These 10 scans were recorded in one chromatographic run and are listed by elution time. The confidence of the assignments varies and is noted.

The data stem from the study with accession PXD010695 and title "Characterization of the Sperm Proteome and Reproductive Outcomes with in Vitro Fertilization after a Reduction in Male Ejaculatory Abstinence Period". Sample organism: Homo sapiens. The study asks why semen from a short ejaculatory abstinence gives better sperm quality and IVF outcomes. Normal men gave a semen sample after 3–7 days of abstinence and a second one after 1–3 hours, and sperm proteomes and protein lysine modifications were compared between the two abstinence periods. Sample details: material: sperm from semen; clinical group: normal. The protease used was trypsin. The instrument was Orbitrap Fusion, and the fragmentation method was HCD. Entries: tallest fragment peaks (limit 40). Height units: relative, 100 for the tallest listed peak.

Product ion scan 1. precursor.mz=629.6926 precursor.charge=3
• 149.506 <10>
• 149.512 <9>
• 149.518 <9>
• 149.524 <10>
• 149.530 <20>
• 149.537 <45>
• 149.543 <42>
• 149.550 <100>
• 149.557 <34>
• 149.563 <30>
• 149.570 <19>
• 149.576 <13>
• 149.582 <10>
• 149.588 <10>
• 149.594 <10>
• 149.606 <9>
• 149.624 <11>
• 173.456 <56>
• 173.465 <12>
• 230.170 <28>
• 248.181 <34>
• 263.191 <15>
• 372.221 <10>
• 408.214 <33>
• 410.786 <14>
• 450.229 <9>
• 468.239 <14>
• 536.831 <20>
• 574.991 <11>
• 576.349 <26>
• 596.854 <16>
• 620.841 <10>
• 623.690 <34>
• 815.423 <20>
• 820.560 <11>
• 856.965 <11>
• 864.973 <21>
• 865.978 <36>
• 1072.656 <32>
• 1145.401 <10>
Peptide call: (tmt)-QEGRDHDK(tmt)SK(tmt)
Confidence: 0.60
Fragment ions: 820.560 is y3; 410.786 is y3++; 1072.656 is y5; 536.831 is y5++; 815.423 is b5; 408.214 is b5++; 623.690 is precursor-H2O+++; 230.170 is cleaved tag

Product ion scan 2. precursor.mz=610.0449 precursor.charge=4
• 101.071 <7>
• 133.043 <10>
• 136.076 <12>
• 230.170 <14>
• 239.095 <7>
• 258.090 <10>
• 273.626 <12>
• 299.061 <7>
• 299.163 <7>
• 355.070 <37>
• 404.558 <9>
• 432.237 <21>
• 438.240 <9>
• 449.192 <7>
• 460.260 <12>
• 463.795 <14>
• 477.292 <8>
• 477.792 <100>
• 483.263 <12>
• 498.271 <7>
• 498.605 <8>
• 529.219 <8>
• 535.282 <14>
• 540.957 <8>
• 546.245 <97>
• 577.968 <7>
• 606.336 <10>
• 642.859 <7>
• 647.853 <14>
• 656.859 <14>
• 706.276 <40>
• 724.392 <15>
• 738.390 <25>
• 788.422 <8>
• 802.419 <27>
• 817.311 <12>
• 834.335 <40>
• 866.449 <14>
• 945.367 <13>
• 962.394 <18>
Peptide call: (tmt)-TEHK(tmt)PC(cam)TYQQC(cam)PC(cam)NR
Confidence: 0.99
Error: +0.1 ppm
Explained intensity: 78%
Species: Homo sapiens
Fragment ions: 449.192 is y3; 546.245 is y4; 273.626 is y4++; 706.276 is y5; 834.335 is y6; 962.394 is y7; 460.260 is b2; 299.163 is b3++; 477.792 is b4++; 606.336 is b6++; 404.558 is b6+++; 656.859 is b7++; 438.240 is b7+++; 738.390 is b8++; 802.419 is b9++; 535.282 is b9+++; 866.449 is b10++; 577.968 is b10+++; 529.219 is y4-NH3; 817.311 is y6-NH3; 945.367 is y7-NH3; 647.853 is b7-H2O++; 258.090 is int. PC(cam); 101.071 is imm(Q); 133.043 is imm(C(cam)); 136.076 is imm(Y); 230.170 is cleaved tag

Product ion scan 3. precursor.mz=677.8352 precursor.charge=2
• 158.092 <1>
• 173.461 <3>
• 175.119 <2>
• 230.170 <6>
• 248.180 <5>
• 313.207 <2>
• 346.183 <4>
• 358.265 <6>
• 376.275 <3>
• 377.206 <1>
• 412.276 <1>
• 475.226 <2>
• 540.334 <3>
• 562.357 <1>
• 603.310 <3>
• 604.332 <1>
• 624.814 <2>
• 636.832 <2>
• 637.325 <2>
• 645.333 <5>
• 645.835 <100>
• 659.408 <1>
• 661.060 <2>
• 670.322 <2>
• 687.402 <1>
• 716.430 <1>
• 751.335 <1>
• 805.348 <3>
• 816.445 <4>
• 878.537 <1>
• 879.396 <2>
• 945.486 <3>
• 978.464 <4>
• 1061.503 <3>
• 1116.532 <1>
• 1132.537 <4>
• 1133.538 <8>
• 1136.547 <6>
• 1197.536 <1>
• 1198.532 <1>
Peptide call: (tmt)-M(ox)VQFEENGR
Confidence: 0.90
Error: +0.6 ppm
Explained intensity: 66%
Species: Homo sapiens
Fragment ions: 175.119 is y1; 346.183 is y3; 475.226 is y4; 751.335 is y6; 879.396 is y7; 978.464 is y8; 377.206 is b1; 604.332 is b3; 158.092 is y1-NH3; 412.276 is b2-CH4SO; 540.334 is b3-CH4SO; 687.402 is b4-CH4SO; 816.445 is b5-CH4SO; 945.486 is b6-CH4SO; 645.835 is precursor-CH4SO++; 230.170 is cleaved tag

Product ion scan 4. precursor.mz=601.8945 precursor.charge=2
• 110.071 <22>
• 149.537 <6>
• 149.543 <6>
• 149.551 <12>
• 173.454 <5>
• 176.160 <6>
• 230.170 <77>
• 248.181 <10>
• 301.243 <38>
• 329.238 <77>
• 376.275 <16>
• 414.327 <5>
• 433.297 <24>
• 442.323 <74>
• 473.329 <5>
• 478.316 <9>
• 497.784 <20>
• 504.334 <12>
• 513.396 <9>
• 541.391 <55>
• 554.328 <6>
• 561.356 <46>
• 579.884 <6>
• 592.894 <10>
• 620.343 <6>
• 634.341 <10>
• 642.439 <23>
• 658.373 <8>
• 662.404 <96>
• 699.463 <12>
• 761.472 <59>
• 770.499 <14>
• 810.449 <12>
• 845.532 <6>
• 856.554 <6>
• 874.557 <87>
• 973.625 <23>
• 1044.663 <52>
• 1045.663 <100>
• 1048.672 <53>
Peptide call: (tmt)-VLVTGAGK(tmt)
Confidence: 0.99
Error: -4.6 ppm
Explained intensity: 65%
Species: Homo sapiens
Fragment ions: 376.275 is y1; 433.297 is y2; 504.334 is y3; 561.356 is y4; 662.404 is y5; 761.472 is y6; 874.557 is y7; 329.238 is b1; 442.323 is b2; 541.391 is b3; 642.439 is b4; 699.463 is b5; 770.499 is b6; 301.243 is a1; 414.327 is a2; 513.396 is a3; 592.894 is precursor-H2O++; 230.170 is cleaved tag

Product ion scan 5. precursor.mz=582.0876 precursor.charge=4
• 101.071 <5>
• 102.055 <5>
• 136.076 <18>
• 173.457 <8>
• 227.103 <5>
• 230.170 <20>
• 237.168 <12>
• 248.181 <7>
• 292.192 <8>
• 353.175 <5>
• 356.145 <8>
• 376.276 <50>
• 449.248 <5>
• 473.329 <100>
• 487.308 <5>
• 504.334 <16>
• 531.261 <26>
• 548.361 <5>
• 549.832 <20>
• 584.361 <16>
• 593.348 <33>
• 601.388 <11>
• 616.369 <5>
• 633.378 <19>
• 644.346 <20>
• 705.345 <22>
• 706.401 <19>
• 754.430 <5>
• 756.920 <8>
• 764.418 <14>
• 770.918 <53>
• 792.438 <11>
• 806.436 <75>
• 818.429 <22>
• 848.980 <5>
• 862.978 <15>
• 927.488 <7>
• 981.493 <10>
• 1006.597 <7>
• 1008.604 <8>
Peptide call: (tmt)-EGDIPK(tmt)SPEEAIQPK(tmt)
Confidence: 0.99
Error: +0.7 ppm
Explained intensity: 69%
Species: Homo sapiens
Fragment ions: 376.276 is y1; 473.329 is y2; 237.168 is y2++; 601.388 is y3; 531.261 is b3; 644.346 is b4; 549.832 is b6++; 593.348 is b7++; 706.401 is b9++; 770.918 is b10++; 806.436 is b11++; 862.978 is b12++; 584.361 is y3-NH3; 227.103 is int. PE; 356.145 is int. PEE; 101.071 is imm(Q); 102.055 is imm(E); 230.170 is cleaved tag

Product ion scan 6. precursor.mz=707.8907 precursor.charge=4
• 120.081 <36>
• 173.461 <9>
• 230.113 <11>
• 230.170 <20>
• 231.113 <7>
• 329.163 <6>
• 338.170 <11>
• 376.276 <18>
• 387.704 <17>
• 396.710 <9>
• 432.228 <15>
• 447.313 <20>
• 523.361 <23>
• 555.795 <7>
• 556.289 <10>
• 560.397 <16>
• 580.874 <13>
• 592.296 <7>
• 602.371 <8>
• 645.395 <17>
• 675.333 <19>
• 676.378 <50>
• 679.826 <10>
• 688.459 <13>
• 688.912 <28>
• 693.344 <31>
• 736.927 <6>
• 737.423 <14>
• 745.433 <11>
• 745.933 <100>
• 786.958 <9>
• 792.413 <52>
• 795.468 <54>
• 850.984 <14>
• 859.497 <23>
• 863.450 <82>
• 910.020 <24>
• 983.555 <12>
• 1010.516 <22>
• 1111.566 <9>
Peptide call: (tmt)-TC(cam)TTVAFTQVNSEDK(tmt)GALAK(tmt)
Confidence: 0.99
Error: -0.8 ppm
Explained intensity: 80%
Species: Homo sapiens
Fragment ions: 376.276 is y1; 447.313 is y2; 560.397 is y3; 688.459 is y5; 523.361 is y6++; 580.874 is y7++; 645.395 is y8++; 688.912 is y9++; 745.933 is y10++; 795.468 is y11++; 859.497 is y12++; 910.020 is y13++; 983.555 is y14++; 592.296 is b3; 693.344 is b4; 792.413 is b5; 863.450 is b6; 1010.516 is b7; 1111.566 is b8; 736.927 is y10-H2O++; 737.423 is y10-NH3++; 786.958 is y11-NH3++; 850.984 is y12-NH3++; 675.333 is b4-H2O; 230.113 is int. TQ; 120.081 is imm(F); 230.170 is cleaved tag

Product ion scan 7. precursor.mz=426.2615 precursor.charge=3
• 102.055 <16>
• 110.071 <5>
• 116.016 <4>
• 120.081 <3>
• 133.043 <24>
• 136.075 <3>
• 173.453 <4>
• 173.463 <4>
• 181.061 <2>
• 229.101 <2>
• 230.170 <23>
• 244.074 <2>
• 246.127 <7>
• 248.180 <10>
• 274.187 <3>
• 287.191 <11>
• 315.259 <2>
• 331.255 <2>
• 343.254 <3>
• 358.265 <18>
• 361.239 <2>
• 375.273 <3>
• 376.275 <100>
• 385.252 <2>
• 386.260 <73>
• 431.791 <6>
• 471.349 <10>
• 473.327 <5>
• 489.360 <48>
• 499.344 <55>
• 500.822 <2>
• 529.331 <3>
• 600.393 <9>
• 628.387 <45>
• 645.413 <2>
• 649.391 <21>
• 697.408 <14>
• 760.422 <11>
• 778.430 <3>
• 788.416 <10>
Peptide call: (tmt)-GVIEC(cam)LK(tmt)
Confidence: 0.99
Error: +0.0 ppm
Explained intensity: 83%
Species: Homo sapiens
Fragment ions: 376.275 is y1; 489.360 is y2; 649.391 is y3; 778.430 is y4; 287.191 is b1; 386.260 is b2; 499.344 is b3; 628.387 is b4; 788.416 is b5; 760.422 is y4-H2O; 358.265 is a2; 471.349 is a3; 600.393 is a4; 102.055 is imm(E); 133.043 is imm(C(cam)); 230.170 is cleaved tag

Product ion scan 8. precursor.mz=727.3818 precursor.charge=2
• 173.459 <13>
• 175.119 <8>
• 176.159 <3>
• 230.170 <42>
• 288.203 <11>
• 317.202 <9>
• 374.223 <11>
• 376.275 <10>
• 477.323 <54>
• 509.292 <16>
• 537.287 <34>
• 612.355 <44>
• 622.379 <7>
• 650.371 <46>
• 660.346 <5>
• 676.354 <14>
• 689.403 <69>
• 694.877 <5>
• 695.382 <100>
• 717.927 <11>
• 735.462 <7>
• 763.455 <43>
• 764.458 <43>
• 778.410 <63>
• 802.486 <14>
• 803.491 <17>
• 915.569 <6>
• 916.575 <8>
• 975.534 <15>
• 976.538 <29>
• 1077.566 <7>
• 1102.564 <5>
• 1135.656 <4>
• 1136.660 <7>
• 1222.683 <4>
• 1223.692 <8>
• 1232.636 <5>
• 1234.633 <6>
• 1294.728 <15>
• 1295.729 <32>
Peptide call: (tmt)-M(ox)ALDPYTELR
Confidence: 0.90
Error: +0.3 ppm
Explained intensity: 35%
Species: Homo sapiens
Fragment ions: 175.119 is y1; 288.203 is y2; 778.410 is y6; 1077.566 is y9; 676.354 is b4; 612.355 is b4-CH4SO; 1102.564 is b8-CH4SO; 695.382 is precursor-CH4SO++; 230.170 is cleaved tag
Probable second peptide in the scan: (tmt)-SGYLLPDTK(tmt), charge 2, m/z 726.43; its peaks: 374.223 is b2; 376.275 is y1; 477.323 is y2; 537.287 is b3; 650.371 is b4; 689.403 is y4; 763.455 is b5; 802.486 is y5; 915.569 is y6; 975.534 is b7; 1135.656 is y8

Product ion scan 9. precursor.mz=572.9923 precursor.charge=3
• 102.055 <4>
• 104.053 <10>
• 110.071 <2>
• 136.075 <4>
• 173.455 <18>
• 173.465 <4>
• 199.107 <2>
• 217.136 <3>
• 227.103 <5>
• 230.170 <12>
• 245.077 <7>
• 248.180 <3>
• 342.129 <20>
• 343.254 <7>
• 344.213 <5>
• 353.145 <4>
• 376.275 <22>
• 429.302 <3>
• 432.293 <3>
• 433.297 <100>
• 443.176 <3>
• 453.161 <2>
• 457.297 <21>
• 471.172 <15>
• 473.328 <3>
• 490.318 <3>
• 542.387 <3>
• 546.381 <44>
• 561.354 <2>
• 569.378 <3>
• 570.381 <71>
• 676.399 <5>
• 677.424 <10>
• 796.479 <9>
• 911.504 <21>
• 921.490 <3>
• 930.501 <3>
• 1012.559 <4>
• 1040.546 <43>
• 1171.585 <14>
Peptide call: (tmt)-NLLPEDEMIGK(tmt)
Confidence: 0.99
Error: +1.0 ppm
Explained intensity: 85%
Species: Homo sapiens
Fragment ions: 376.275 is y1; 433.297 is y2; 546.381 is y3; 677.424 is y4; 921.490 is y6; 344.213 is b1; 457.297 is b2; 570.381 is b3; 796.479 is b5; 911.504 is b6; 1040.546 is b7; 1171.585 is b8; 429.302 is a2; 542.387 is a3; 199.107 is int. PE-CO; 227.103 is int. PE; 245.077 is int. ED; 342.129 is int. PED; 471.172 is int. PEDE; 102.055 is imm(E); 104.053 is imm(M); 230.170 is cleaved tag

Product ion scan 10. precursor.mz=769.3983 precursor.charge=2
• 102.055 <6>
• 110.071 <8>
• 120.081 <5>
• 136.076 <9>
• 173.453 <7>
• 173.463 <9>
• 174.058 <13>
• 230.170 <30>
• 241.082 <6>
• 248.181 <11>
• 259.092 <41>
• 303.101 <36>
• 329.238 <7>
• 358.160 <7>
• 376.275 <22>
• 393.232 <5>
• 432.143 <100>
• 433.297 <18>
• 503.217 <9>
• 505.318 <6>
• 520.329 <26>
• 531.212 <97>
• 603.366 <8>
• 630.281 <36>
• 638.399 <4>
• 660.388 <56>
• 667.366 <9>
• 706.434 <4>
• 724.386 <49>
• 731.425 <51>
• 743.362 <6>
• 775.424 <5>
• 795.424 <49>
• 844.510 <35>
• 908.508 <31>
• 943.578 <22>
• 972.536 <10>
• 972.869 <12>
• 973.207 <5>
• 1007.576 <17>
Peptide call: (ac)-MEEVVIAGM(ox)SGK(tmt)
Confidence: 0.99
Error: +5.8 ppm
Explained intensity: 88%
Species: Homo sapiens
Fragment ions: 376.275 is y1; 433.297 is y2; 520.329 is y3; 667.366 is y4; 724.386 is y5; 795.424 is y6; 908.508 is y7; 1007.576 is y8; 174.058 is b1; 303.101 is b2; 432.143 is b3; 531.212 is b4; 630.281 is b5; 743.362 is b6; 603.366 is y4-CH4SO; 660.388 is y5-CH4SO; 731.425 is y6-CH4SO; 844.510 is y7-CH4SO; 943.578 is y8-CH4SO; 503.217 is a4; 241.082 is int. EE-H2O; 259.092 is int. EE; 358.160 is int. EEV; 102.055 is imm(E); 230.170 is cleaved tag